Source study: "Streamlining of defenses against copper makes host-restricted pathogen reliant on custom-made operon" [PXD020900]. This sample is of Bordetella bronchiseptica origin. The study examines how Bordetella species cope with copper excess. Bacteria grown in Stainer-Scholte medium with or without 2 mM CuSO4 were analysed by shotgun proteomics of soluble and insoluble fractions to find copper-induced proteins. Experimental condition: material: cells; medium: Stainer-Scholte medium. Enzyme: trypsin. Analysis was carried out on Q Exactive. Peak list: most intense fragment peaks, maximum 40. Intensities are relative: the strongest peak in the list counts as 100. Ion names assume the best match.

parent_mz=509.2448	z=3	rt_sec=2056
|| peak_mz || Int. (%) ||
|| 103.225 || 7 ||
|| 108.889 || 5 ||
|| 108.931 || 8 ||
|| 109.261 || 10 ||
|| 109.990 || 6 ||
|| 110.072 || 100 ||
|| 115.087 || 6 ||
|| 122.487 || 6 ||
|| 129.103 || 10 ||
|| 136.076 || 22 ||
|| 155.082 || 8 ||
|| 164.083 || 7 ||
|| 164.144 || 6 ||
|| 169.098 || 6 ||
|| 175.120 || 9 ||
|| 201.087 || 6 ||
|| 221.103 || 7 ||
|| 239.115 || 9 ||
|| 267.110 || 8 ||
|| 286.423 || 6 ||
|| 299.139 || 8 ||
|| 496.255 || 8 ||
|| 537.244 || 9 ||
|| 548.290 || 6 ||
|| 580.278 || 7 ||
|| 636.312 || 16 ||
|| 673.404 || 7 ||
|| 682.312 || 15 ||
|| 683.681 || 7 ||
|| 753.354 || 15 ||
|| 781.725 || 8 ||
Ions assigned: y1 +R 175.120 | y4 +AYS 496.255 | y6 +AD 682.312 | y7 +A 753.354 | b2 +HE 267.110 | b5 +QAA 537.244 | b6 +V 636.312 | a2 239.115 | immonium H 110.072 | immonium Y 136.076
Peptide call: HEQAAVHAADAYSR
Posterior probability: 99%
Modified residues: none
Elemental formula: C64H96N22O22
Monoisotopic mass: 1524.7070 Da
Precursor error: +3.7 ppm
Share of listed intensity explained: 59%
Cleavages seen: 7 of 13
From protein: Acetolactate synthase (ilvB_1, A0ABR4RLB0)
Position in protein: 49-62